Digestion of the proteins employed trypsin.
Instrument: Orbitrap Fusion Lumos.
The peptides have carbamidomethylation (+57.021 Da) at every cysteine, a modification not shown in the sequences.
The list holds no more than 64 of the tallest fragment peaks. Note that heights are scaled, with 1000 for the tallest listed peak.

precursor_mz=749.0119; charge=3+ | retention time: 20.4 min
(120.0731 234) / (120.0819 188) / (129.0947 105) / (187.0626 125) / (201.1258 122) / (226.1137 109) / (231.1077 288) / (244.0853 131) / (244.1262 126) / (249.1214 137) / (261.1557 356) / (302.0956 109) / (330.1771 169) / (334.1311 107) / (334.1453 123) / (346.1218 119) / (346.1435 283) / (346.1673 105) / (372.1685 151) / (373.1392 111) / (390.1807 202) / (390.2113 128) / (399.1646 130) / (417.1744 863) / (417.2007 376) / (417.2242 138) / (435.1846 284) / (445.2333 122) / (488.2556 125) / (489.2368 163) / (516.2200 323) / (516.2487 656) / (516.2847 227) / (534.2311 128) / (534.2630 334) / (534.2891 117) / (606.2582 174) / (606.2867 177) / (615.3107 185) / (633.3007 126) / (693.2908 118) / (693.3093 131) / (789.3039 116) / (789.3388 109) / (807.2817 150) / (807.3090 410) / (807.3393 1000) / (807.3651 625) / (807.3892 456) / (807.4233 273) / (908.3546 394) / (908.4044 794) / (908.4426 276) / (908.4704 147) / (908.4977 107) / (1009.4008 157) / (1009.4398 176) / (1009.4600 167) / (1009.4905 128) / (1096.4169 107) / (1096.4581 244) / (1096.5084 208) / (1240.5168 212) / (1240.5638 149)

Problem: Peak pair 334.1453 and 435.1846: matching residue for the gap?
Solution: A residue mass of 101.0477, that of threonine (T), matches the observed gap of 101.0393.

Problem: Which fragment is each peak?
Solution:
m/z 120.08: imm F
m/z 201.13: internal TV
m/z 244.13: y2-NH3
m/z 249.12: internal FT
m/z 261.16: y2
m/z 302.10: internal GDE
m/z 334.15: b3
m/z 346.12: internal SEE
m/z 373.14: internal EEN
m/z 390.21: y3
m/z 417.17: b4-H2O
m/z 435.18: b4
m/z 516.25: b5-H2O
m/z 534.26: b5
m/z 606.29: y5
m/z 615.31: b6-H2O
m/z 633.30: b6
m/z 693.31: y6
m/z 789.34: y8-H2O
m/z 807.34: y8
m/z 908.40: y9
m/z 1009.44: y10
m/z 1096.46: y11
m/z 1240.52: y13

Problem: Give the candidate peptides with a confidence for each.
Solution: ADFTVVAGDEGSSTTGGSSEENK (0.99)

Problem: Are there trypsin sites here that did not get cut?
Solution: No.

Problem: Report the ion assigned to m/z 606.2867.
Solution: The annotation at m/z 606.2867 is y5, which stands for the last 5 residues (SEENK), charge 1+.